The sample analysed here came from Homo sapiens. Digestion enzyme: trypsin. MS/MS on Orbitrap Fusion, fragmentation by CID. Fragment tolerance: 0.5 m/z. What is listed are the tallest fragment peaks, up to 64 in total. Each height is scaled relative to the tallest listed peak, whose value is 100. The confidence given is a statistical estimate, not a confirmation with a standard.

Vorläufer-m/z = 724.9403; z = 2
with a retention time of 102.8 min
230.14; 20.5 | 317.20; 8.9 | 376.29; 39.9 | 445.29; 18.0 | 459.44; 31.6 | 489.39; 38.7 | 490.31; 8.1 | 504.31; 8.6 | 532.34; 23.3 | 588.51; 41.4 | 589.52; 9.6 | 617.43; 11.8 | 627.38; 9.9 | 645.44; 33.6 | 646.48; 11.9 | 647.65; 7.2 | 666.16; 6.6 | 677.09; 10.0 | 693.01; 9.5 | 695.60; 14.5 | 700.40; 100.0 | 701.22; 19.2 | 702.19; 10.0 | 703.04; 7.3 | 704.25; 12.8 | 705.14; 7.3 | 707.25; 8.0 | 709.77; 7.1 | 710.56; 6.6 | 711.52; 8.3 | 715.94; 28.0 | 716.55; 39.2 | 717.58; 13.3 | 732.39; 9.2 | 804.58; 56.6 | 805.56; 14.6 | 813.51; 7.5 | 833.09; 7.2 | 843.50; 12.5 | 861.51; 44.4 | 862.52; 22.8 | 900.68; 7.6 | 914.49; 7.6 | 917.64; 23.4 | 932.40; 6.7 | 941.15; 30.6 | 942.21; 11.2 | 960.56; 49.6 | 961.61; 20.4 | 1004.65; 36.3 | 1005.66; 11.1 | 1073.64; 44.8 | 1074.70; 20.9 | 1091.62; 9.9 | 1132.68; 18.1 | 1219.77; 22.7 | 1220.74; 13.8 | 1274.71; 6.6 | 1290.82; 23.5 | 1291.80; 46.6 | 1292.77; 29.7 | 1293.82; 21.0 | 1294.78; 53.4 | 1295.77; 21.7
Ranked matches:
1. (tmt)-SQSLSEVLK(tmt), 99%
Modifications: a TMT 6/10/11-plex tag on the N-terminus and a TMT 6/10/11-plex tag on K9 | Molecular formula: C58[13C]8H115N13[15N]2O20 | Monoisotopic mass: 1447.8652 Da | Precursor mass error: +0.6 ppm | Share of listed intensity explained: 53% | Source protein: Receptor-type tyrosine-protein phosphatase eta (PTPRJ, Q12913) | Location: 895-903 | Species: Homo sapiens | Measured neutral mass: 1447.866 Da | Order taken from the database: none
Fragment ions: 317.20 [b1], 376.29 [y1], 445.29 [b2], 459.44 [y6++], 489.39 [y2], 490.31 [y2 M+1], 504.31 [a3], 532.34 [b3], 588.51 [y3], 589.52 [y3 M+1], 617.43 [a4], 627.38 [b4-H2O], 645.44 [b4], 646.48 [b4 M+1], 715.94 [precursor-H2O++], 732.39 [b5], 804.58 [y5], 805.56 [y5 M+1], 843.50 [b6-H2O], 861.51 [b6], 862.52 [b6 M+1], 900.68 [y6-NH3], 917.64 [y6], 960.56 [b7], 961.61 [b7 M+1], 1004.65 [y7], 1005.66 [y7 M+1], 1073.64 [b8], 1074.70 [b8 M+1], 1132.68 [y8]